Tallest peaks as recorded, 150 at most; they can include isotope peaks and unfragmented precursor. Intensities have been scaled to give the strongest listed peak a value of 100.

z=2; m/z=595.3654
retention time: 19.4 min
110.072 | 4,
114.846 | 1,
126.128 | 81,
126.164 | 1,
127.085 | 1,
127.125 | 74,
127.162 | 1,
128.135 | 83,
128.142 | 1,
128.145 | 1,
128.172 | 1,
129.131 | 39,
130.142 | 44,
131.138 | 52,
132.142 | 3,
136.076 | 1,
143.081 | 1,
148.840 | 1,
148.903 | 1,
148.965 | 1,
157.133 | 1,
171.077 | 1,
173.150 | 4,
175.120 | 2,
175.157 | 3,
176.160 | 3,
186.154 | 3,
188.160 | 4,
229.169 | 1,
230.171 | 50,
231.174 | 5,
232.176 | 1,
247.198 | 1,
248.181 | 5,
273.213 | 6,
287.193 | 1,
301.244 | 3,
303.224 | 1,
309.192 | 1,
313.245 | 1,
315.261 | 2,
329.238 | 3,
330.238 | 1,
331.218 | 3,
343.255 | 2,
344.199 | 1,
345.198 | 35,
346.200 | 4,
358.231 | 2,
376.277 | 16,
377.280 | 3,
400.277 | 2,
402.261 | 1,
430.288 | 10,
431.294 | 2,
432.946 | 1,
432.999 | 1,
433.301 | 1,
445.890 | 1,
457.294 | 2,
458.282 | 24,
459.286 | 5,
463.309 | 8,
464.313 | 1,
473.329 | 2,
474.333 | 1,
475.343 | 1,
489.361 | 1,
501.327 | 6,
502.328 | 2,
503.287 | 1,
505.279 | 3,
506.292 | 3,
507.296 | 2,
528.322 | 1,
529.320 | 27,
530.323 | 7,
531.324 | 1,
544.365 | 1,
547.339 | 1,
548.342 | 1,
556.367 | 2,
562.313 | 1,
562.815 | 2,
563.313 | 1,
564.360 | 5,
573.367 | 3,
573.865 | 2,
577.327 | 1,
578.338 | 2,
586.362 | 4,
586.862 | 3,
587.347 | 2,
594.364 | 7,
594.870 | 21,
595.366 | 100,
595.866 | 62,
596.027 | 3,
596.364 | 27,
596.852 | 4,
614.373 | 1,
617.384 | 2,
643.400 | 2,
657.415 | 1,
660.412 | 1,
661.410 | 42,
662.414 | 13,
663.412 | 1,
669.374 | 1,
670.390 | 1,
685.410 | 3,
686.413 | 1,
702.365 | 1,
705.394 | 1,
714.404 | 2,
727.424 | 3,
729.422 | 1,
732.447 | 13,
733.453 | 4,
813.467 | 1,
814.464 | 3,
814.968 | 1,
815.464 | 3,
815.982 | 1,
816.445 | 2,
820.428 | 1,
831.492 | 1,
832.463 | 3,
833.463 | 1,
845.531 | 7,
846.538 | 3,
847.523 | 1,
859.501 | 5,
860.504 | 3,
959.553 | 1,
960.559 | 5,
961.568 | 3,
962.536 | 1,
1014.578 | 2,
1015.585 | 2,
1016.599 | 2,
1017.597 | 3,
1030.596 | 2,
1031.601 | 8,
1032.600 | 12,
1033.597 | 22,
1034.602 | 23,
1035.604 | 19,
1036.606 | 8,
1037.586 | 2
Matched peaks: 376.277 = y(1) +K[+229.1629], 463.309 = y(2) +S, 564.360 = y(3) +T, 661.410 = y(4) +P, 732.447 = y(5) +A, 845.531 = y(6) +L, 345.198 = b(1) +[+229.1629]-D, 458.282 = b(2) +L, 529.320 = b(3) +A, 727.424 = b(5) +PT, 643.400 = y(4)-18, 430.288 = a(2), 501.327 = a(3), 586.362 = precursor-18^2+, 595.366 = precursor^2+, 230.171 = tag ion, 126.128 = reporter, 127.125 = reporter, 128.135 = reporter, 128.142 = reporter, 129.131 = reporter, 130.142 = reporter, 131.138 = reporter, 132.142 = reporter isotope, 231.174 = tag ion isotope, 232.176 = tag ion 2nd isotope, 346.200 = b(1) isotope, 377.280 = y(1) isotope, 431.294 = a(2) isotope, 459.286 = b(2) isotope, 464.313 = y(2) isotope, 502.328 = a(3) isotope, 530.323 = b(3) isotope, 531.324 = b(3) 2nd isotope, 586.862 = precursor-18^2+ isotope, 595.866 = precursor^2+ isotope, 596.364 = precursor^2+ 2nd isotope, 662.414 = y(4) isotope, 663.412 = y(4) 2nd isotope, 733.453 = y(5) isotope, 846.538 = y(6) isotope
First choice: [+229.1629]-DLAPTSK[+229.1629]
Confidence: near certain
Precursor mass error: +3.6 ppm
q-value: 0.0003
Taxon: Homo sapiens

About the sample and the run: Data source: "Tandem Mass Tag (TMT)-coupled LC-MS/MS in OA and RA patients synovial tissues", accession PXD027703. This one is from Homo sapiens. The sample: run type: fraction series; material: synovial tissue; mixed groups: rheumatoid arthritis pools and osteoarthritis pools; extract: high pH reversed-phase peptide fraction. The sample was digested using trypsin. Precursors were fragmented using HCD; instrument: Q Exactive.